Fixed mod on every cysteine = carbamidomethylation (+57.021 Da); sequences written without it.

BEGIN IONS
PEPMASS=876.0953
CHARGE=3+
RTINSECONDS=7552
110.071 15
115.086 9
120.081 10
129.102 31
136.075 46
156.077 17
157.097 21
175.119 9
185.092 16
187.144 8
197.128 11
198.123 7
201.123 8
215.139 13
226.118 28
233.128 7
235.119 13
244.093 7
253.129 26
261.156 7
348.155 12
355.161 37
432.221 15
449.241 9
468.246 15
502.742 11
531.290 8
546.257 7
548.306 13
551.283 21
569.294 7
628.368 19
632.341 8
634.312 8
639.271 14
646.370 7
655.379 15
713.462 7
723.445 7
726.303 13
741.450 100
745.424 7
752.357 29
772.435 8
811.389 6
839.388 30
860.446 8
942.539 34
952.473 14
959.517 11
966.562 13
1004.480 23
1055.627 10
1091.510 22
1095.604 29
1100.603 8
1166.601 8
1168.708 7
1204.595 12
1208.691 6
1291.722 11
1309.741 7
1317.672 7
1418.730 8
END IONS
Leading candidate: TLHEWCDGCEAVLLGIEQQVLR
Certainty: 0.90
Calculated monoisotopic mass: 2625.2679 Da | Precursor error: -1.5 ppm | Intensity explained: 12% | Cleavages seen: 6 of 21 | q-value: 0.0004 | Protein: COP9 signalosome complex subunit 7b (Cops7b, Q8BV13) | Protein positions: 173-194 | Species: Mus musculus | Observed mass: 2625.264 Da | Order not fixed by the main ion series: T1-L2, H3-V12, G15-I16, E17-L21
Ion assignments: y(1) = 175.119, y(6) = 772.435, y(8) = 942.539, y(9) = 1055.627, y(10) = 1168.708, b(2) = 215.139, b(2)-H2O = 197.128, a(2) = 187.144, imm(H) = 110.071

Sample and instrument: Species sampled: Mus musculus. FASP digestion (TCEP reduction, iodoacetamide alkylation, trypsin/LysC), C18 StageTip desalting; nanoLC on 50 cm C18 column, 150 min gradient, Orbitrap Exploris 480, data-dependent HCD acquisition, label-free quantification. Enzyme used for proteolysis: trypsin. Acquisition: HCD on Orbitrap Exploris 480.